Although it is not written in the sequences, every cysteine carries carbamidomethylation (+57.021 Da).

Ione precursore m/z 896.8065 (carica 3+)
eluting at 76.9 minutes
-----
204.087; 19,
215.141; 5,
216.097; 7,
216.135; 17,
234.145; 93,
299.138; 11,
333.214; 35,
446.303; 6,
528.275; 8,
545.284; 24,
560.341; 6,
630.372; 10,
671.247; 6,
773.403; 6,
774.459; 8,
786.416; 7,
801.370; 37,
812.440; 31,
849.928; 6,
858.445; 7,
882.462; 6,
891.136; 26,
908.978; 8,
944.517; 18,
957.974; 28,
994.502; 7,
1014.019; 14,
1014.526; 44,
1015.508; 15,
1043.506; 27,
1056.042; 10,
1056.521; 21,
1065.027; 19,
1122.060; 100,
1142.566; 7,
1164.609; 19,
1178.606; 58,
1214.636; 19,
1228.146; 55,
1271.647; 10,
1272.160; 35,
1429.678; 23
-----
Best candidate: IREEGTDLEVTAN(deam)RISEITNIVSK - 98%
Modified residues: deamidation on N13 | Precursor mass error: -0.0 ppm | Bonds covered: 13 of 23 | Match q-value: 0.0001 | Observed mass: 2687.398 Da | Residues the ladder does not order: I1-E4, G5-D7, L8-E9, T11-N13, R14-I15, S16-E17
Annotation:
y_2 +SK 234.145
y_3 +V 333.214
y_4 +I 446.303
y_5 +N 560.341
y_7 +IT 774.459
y_11 2+ 630.372
y_17 2+ 944.517
b_4 528.275
b_7 +GTD 801.370
b_9 +LE 1043.506
b_10 +V 1142.566
b_13 +TAN(deam) 1429.678
b_15 2+ +RI 849.928
b_17 2+ +SE 957.974
b_18 2+ +I 1014.526
b_19 2+ +T 1065.027
b_20 2+ +N 1122.060
b_21 2+ +I 1178.606
b_22 2+ +V 1228.146
b_23 2+ +S 1271.647
y_2-H2O 216.135
y_4-NH3 2+ 215.141
b_19-H2O 2+ 1056.042
b_19-NH3 2+ 1056.521
a_9 1015.508
parent-NH3 3+ 891.136
int. TN 216.097

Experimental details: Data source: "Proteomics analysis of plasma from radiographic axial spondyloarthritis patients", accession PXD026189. In terms of species, the sample is from Homo sapiens. Plasma depleted of six abundant proteins (Hu6 affinity cartridge), short SDS-PAGE migration, single band excised, trypsin digestion, label-free LC-MS/MS on Q Exactive HF. Experimental condition: material: depleted plasma; treatment: adalimumab; clinical group: axial spondyloarthritis, responder. Peptides were generated by digestion with trypsin. Acquisition instrument: Q Exactive HF.